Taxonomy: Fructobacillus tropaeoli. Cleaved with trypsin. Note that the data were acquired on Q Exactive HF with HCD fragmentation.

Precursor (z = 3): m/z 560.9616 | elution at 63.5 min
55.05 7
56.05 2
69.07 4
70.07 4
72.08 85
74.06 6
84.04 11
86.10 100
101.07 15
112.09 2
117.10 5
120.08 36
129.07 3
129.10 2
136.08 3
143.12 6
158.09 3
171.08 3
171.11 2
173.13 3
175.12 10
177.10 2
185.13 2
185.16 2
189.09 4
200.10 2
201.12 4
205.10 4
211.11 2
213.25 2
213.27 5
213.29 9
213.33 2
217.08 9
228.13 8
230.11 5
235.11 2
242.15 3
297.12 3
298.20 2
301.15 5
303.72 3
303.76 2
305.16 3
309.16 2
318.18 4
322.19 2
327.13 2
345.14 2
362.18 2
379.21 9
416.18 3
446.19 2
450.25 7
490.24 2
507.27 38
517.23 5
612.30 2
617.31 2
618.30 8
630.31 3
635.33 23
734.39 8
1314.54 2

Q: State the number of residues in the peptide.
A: Its length is 16 residues.

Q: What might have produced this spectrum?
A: TDTQALFGIVQGAGFR
Est. probability: 95%
Other candidates: TDQTALFGIVQGAGFR (5%)

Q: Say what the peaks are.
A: Imm-V at 72.08 | a1+ at 74.06 | Imm-Q-NH3 at 84.04 | Imm-L/I at 86.10 | Imm-Q at 101.07 | Imm-R-NH3 at 112.09 | Imm-F at 120.08 | GA internal at 129.07 | GI-CO internal at 143.12 | y1-NH3+ at 158.09 | GI internal at 171.11 | y1+ at 175.12 | FG-CO internal at 177.10 | AL internal at 185.13 | a2+ at 189.09 | QA internal at 200.10 | FG internal at 205.10 | b2+ at 217.08 | VQ internal at 228.13 | TQ internal at 230.11 | TQA internal at 301.15 | y2-NH3+ at 305.16 | LFG internal at 318.18 | y2+ at 322.19 | DTQ-H2O internal at 327.13 | DTQ internal at 345.14 | y3-NH3+ at 362.18 | y3+ at 379.21 | DTQA internal at 416.18 | b4+ at 446.19 | y4+ at 450.25 | y5-NH3+ at 490.24 | y5+ at 507.27 | b5+ at 517.23 | b6-H2O+ at 612.30 | y6-NH3+ at 618.30 | b6+ at 630.31 | y6+ at 635.33 | y7+ at 734.39

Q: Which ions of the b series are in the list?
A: b2, b4, b5 and b6.

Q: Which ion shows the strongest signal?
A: The ion at m/z 86.10 is Imm-L/I, corresponding to the immonium ion of leucine or isoleucine.